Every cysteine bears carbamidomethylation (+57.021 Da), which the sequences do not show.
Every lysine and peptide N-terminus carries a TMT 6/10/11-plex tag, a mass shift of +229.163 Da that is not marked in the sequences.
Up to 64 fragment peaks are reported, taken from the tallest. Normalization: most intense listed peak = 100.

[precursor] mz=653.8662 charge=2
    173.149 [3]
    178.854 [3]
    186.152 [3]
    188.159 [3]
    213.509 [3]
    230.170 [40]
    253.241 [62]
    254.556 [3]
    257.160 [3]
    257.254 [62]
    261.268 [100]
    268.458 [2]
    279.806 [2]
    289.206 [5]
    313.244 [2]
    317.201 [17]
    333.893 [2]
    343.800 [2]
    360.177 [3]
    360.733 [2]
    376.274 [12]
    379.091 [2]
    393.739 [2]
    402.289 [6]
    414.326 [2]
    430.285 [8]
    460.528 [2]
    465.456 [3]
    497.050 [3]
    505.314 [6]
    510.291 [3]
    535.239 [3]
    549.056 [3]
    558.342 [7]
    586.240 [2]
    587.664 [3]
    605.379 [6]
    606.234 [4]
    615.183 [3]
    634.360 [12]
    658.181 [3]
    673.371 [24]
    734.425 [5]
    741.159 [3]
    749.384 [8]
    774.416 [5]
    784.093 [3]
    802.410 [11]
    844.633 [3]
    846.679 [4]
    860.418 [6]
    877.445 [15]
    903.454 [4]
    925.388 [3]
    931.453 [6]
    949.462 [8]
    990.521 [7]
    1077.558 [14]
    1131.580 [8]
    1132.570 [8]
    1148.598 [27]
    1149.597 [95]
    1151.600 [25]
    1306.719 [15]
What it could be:
#1 SIQDEEK (fair)
#2 SIDQEEK (speculative)
Observed mass: 1305.718 Da
Fragment assignments under the best match: [(230.170, "whole tag"), (673.371, "b4"), (317.201, "b1"), (877.445, "y5"), (1306.719, "prec"), (376.274, "y1"), (634.360, "y3"), (802.410, "b5"), (749.384, "y4"), (430.285, "b2"), (558.342, "b3"), (990.521, "y6"), (505.314, "y2"), (931.453, "b6"), (402.289, "a2"), (860.418, "y5-NH3"), (774.416, "a5"), (289.206, "a1"), (903.454, "a6")]

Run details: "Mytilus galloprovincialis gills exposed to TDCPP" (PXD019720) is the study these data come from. Sample origin: Mytilus galloprovincialis. Sample conditions: run type: fraction series; material: gills; mixed conditions: control, solvent control (acetone) and TDCPP 10 µg/L at 7 and 28 days; extract: high pH reversed-phase peptide fraction; fraction: fraction 1. Peptides were produced with trypsin as the protease. The data come from LTQ Orbitrap Elite.